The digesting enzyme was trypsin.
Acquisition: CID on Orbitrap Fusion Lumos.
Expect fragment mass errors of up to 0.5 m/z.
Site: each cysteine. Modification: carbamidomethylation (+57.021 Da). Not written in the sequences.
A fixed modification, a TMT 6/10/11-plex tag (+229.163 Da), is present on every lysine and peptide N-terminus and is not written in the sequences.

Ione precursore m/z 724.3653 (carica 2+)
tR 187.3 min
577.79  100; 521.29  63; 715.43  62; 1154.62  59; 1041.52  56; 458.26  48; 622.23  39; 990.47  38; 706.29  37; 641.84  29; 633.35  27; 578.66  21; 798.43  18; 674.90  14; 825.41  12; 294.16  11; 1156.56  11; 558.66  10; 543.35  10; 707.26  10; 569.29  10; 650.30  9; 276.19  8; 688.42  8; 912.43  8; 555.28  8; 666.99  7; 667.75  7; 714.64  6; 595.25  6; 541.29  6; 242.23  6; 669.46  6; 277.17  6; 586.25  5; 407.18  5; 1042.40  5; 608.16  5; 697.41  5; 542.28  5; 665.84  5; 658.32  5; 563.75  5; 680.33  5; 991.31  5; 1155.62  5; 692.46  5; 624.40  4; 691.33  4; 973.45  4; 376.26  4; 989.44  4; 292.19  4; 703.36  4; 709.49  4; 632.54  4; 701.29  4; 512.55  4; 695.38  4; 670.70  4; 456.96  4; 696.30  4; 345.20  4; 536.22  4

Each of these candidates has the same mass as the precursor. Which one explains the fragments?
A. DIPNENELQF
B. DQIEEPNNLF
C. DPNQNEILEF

A fits best.

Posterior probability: 99%
Ions assigned: 294.16 = y2, 407.18 = y3, 536.22 = y4, 650.30 = y5, 990.47 = y8, 345.20 = b1, 458.26 = b2, 555.28 = b3, 669.46 = b4, 798.43 = b5, 912.43 = b6, 1041.52 = b7, 1154.62 = b8, 276.19 = y2-H2O, 633.35 = y5-NH3, 973.45 = y8-NH3, 715.43 = p-H2O^2+, 991.31 = y8 M+1, 1042.40 = b7 M+1, 1155.62 = b8 M+1